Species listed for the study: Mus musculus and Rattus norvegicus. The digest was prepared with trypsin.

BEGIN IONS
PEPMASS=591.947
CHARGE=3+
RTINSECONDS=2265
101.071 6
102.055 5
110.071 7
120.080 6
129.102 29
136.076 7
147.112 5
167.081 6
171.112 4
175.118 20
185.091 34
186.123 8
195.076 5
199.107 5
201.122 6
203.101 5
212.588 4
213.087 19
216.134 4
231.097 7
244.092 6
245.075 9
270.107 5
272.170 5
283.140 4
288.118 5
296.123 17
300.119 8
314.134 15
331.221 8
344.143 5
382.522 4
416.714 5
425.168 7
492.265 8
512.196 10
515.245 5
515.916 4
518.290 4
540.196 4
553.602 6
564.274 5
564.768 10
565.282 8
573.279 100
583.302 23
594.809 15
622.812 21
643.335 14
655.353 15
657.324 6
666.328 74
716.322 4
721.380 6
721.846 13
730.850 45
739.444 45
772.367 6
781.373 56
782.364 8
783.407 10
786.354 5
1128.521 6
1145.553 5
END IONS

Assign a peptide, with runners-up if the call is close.
DPTESVPSEVSGEERR 99%

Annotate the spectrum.
102.055 → imm E
171.112 → int. PT-CO
175.118 → y1
185.091 → a2
195.076 → b2-H2O
199.107 → int. PT
203.101 → int. TE-CO
213.087 → b2
231.097 → int. TE
296.123 → b3-H2O
314.134 → b3
331.221 → y2
416.714 → y7++
425.168 → b4-H2O
512.196 → b5-H2O
553.602 → y15+++
564.274 → y10-H2O++
564.768 → y10-NH3++
573.279 → y10++
622.812 → y11++
657.324 → y12-H2O++
666.328 → y12++
721.846 → y13-H2O++
730.850 → y13++
772.367 → y14-H2O++
781.373 → y14++
1145.553 → y10